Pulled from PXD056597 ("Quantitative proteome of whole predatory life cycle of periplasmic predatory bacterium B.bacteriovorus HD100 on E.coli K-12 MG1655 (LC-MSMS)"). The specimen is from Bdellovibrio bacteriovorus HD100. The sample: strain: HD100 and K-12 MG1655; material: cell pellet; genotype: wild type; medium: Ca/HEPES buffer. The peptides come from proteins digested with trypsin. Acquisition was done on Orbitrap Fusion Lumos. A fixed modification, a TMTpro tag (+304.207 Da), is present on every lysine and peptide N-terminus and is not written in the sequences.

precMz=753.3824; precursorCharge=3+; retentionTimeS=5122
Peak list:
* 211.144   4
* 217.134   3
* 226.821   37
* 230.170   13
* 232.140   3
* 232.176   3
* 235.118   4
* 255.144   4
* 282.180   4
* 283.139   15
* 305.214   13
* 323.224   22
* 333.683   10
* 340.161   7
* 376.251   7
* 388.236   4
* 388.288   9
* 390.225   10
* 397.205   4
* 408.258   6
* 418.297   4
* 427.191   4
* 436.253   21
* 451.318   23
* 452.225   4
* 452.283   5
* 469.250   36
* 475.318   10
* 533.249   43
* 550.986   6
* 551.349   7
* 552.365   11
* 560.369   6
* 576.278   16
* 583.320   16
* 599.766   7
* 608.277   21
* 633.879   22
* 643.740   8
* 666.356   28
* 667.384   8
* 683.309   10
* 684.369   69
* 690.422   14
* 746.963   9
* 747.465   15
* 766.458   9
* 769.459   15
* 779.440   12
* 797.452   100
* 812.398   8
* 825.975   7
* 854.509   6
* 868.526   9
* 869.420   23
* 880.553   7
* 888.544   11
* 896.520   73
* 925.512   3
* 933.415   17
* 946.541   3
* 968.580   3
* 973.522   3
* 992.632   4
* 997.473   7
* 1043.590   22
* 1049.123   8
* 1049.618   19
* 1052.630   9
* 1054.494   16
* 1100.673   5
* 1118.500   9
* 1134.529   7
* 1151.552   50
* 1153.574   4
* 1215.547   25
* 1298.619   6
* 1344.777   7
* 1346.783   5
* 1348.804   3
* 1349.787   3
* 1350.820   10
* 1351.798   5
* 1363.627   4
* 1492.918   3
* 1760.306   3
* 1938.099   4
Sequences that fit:
  MFTLVFPGQGSQQPGM[Oxidation]GR (prob. 0.99)
Formula: C93[13C]7H157N25[15N]2O28S2
Monoisotopic mass: 2257.1308 Da
Intensity explained: 60%
Bond coverage: 10 of 17
Precursor neutral mass: 2257.125 Da
Order not shown by the fragments: G8-Q9, G10-Q13, P14-M16, G17-R18
Fragment ions: y2+ 232.140, int PGQ 283.139, tag ion 305.214, int PGQG 340.161, a1+ 408.258, int PGQGS 427.191, b1+ 436.253, y5-CH4SO+ 469.250, y5+ 533.249, y12-CH4SO++ 576.278, b2+ 583.320, y12-NH3++ 599.766, y12++ 608.277, b3-H2O+ 666.356, b3+ 684.369, a4+ 769.459, b4-H2O+ 779.440, b4+ 797.452, y8-CH4SO+ 812.398, a5+ 868.526, y9-CH4SO+ 869.420, b5+ 896.520, y9+ 933.415, y10-CH4SO+ 997.473, b6+ 1043.590, y11-CH4SO+ 1054.494, y11+ 1118.500, y12-CH4SO+ 1151.552, y12+ 1215.547, y13-CH4SO+ 1298.619